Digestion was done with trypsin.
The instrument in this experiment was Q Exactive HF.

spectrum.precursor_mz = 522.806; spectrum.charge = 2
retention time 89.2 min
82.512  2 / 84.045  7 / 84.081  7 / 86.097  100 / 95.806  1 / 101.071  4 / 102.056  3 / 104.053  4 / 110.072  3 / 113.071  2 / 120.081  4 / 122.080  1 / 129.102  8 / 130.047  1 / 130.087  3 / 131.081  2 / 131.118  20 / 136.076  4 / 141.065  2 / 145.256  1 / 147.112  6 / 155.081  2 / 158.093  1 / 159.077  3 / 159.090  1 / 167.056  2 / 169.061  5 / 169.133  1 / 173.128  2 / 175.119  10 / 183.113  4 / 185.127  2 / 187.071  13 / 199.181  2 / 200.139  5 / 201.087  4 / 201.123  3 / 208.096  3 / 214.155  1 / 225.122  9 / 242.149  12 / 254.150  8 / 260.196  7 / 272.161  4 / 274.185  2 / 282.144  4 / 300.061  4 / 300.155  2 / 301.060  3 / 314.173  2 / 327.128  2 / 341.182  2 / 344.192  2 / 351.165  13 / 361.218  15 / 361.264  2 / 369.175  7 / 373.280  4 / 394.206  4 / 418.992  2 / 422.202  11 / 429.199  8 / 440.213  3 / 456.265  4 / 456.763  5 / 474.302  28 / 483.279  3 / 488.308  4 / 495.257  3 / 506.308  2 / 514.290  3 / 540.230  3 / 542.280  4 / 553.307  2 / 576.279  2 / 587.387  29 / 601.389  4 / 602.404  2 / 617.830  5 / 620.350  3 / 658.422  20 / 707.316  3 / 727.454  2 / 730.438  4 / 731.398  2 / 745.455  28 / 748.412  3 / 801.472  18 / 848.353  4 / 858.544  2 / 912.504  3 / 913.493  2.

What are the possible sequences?
1) EGLSAIISVR (99%)

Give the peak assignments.
84.045: immonium E-H2O, 86.097: immonium L/I, 102.056: a1, 158.093: y1-NH3, 159.077: a2, 169.061: b2-H2O, 173.128: int(LS-CO), 175.119: y1, 183.113: int(LS-H2O), 185.127: int(AI), 187.071: b2, 201.123: int(LS), 272.161: a3, 274.185: y2, 282.144: b3-H2O, 300.155: b3, 344.192: y3-NH3, 361.218: y3, 369.175: b4-H2O, 440.213: b5-H2O, 474.302: y4, 514.290: parent-NH3(2+), 587.387: y5, 658.422: y6, 745.455: y7, 858.544: y8
Further peaks fit a co-eluting peptide: LQAELDILK (2+), giving 147.112: y1, 242.149: b2, 260.196: y2, 373.280: y3, 488.308: y4, 601.389: y5, 801.472: y7